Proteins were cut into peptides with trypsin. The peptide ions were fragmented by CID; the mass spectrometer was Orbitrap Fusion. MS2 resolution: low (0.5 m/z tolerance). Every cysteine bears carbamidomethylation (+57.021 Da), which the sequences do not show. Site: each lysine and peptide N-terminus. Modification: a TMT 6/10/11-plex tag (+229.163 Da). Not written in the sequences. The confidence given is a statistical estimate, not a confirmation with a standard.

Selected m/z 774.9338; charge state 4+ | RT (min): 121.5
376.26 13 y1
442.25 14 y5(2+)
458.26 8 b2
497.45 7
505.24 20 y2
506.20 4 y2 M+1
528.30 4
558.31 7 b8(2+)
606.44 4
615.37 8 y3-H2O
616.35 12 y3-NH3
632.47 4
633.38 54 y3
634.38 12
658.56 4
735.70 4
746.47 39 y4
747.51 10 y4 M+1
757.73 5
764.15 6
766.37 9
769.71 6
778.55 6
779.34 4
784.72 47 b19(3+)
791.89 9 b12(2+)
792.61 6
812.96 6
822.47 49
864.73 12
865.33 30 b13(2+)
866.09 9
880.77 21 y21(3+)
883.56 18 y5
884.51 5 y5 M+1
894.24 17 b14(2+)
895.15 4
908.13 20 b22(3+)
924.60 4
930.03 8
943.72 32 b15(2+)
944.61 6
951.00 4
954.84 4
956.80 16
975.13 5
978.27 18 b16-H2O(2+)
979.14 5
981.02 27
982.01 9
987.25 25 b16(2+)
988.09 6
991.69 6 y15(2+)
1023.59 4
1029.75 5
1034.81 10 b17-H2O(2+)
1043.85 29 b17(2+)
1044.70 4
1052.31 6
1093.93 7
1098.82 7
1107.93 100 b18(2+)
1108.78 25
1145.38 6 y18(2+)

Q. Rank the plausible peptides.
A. PMPPRPPLPNQQFGVSLQHLQEK 0.99

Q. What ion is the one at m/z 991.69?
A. m/z 991.69 represents y15(2+), namely the last 15 residues (PNQQFGVSLQHLQEK), charge 2+.